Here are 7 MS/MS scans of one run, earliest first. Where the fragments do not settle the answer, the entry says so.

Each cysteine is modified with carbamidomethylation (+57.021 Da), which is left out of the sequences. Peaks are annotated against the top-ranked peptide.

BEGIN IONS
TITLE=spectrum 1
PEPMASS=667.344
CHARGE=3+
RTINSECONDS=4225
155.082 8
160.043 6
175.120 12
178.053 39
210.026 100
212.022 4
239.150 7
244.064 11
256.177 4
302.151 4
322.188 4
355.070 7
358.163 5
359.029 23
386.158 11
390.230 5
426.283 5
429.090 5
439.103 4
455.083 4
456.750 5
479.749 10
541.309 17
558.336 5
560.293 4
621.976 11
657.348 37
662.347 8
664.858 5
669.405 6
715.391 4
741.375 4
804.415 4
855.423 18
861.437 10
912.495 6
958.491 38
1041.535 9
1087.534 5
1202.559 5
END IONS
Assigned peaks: 155.082 int(PG), 175.120 y1, 239.150 b2-NH3, 256.177 b2, 302.151 int(PGF), 322.188 y2, 390.230 b7-H2O^2, 426.283 b4, 456.750 b8^2, 479.749 y8^2, 541.309 b5, 560.293 y4, 657.348 y5, 669.405 b6, 804.415 y6, 861.437 y7, 912.495 b8, 958.491 y8, 1041.535 b9, 1087.534 y9, 1202.559 y10
Shortlist:
* VRVADKQDEPGFPTHFR with an M+1 precursor (99%)

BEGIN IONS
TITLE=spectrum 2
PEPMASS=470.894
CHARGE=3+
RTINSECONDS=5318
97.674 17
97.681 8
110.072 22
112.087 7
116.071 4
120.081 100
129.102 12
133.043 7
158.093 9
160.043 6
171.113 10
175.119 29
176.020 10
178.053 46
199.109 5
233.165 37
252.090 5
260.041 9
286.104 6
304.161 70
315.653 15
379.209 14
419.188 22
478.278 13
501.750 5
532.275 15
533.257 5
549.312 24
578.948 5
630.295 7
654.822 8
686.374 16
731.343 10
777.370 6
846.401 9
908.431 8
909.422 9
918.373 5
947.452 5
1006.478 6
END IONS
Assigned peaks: 110.072 imm H, 112.087 imm R-NH3, 120.081 imm F, 133.043 imm C(cam), 158.093 y1-NH3, 171.113 int(AV), 175.119 y1, 233.165 a2, 379.209 y3, 478.278 y4, 549.312 y5, 686.374 y6, 846.401 y7, 947.452 y8
Shortlist:
* LFDSTCHAVFGR with an M+1 precursor (99%)

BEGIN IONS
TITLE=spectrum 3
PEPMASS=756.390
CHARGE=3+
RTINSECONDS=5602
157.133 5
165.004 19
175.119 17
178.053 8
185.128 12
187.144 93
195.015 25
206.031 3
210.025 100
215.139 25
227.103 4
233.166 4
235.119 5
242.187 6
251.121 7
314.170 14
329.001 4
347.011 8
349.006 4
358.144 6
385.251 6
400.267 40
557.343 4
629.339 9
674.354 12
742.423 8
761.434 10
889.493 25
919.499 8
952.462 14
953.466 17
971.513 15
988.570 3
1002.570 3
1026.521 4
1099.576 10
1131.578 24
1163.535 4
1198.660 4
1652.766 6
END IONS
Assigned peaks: 175.119 y1, 187.144 a2, 215.139 b2, 400.267 y3, 629.339 y5, 742.423 y6, 889.493 y7, 1002.570 y8, 1026.521 y18^2, 1163.535 b11
Shortlist:
* TLTGNN(+0.98)GRFSNTIFINDPKR with an M+1 precursor (40%)
* TLTGNNGRFSN(+0.98)TIFINDPKR with an M+1 precursor (25%)
* TLTGN(+0.98)NGRFSNTIFINDPKR with an M+1 precursor (25%)

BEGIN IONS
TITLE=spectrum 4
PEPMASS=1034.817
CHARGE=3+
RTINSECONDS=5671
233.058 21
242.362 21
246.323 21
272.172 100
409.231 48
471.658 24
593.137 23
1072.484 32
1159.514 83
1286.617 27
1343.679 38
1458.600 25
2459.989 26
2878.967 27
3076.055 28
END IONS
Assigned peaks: 272.172 y2, 409.231 y3, 1072.484 y10, 1159.514 y11
Shortlist:
* AGGPDTERTLSEANATAADISGSEM(+15.99)SGVHPR with an M+2 precursor (60%)
* something unlisted (40%)

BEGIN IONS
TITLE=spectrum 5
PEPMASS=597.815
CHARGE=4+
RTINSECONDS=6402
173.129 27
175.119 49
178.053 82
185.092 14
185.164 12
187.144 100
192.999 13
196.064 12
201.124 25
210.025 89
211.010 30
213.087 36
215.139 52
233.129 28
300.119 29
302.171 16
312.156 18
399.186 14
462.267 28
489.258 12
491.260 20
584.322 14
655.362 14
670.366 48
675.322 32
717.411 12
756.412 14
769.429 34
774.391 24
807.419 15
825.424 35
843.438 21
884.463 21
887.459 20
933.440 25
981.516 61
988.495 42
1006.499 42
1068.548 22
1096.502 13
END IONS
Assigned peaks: 175.119 y1, 300.119 int(SPD), 302.171 int(TLS), 312.156 int(PDV), 399.186 int(SPDV), 462.267 y4, 491.260 y9^2, 584.322 b5, 655.362 b6, 670.366 y6, 756.412 b7, 769.429 y7, 807.419 y15-H2O^2, 825.424 b8-H2O, 843.438 b8, 884.463 y8, 981.516 y9, 988.495 b9-H2O, 1006.499 b9, 1068.548 y10
Shortlist:
* LGYHLATSYVTLSPDVAHTSVR with an M+1 precursor (99%)

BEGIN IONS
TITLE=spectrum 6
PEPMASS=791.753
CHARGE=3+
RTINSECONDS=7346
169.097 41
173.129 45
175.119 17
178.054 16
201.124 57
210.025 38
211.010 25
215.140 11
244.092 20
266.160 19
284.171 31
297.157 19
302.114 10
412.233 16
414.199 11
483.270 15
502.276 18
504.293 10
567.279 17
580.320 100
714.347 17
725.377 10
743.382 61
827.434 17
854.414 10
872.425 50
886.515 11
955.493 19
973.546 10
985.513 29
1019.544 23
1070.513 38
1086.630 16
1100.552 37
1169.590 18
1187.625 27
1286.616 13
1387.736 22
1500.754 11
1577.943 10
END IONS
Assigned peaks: 169.097 int(PA), 173.129 a2, 201.124 b2, 215.140 int(LT), 266.160 y2-H2O, 284.171 y2, 297.157 int(PAQ), 302.114 int(WD), 412.233 y3, 483.270 y4, 502.276 int(PAPVH), 504.293 int(PVHGL), 580.320 y5, 743.382 y6, 854.414 y7-H2O, 872.425 y7, 973.546 b10, 985.513 y8, 1086.630 b11, 1286.616 y10, 1387.736 b13, 1500.754 y12
Shortlist:
* LSPAPVHGLTLWDIEYPAQHK with an M+1 precursor (99%)

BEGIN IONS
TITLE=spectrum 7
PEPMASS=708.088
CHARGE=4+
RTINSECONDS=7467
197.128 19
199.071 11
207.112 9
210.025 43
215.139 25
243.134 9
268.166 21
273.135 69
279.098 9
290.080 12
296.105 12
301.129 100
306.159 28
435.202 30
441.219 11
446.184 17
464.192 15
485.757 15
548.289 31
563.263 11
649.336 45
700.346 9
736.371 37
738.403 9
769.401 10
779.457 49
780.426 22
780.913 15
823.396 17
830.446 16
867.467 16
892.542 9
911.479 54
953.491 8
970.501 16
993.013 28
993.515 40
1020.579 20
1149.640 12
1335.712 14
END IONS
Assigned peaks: 215.139 a2, 243.134 b2, 306.159 y2, 435.202 y3, 548.289 y4, 649.336 y5, 736.371 y6, 738.403 b6, 823.396 y7
Shortlist:
* ELPRELKEEMQAYASDNSSTLEMR with an M+2 precursor (90%)

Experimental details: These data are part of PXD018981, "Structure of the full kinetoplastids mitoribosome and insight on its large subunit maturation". Organisms in this study: Leishmania tarentolae and Trypanosoma cruzi cruzi. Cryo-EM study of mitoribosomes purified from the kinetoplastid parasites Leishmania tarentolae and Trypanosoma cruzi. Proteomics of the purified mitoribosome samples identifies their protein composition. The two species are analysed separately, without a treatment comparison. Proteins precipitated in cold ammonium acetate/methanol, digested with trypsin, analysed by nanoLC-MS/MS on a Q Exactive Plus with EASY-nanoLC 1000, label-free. The protein sample was treated with trypsin for digestion. The experiment used HCD for fragmentation.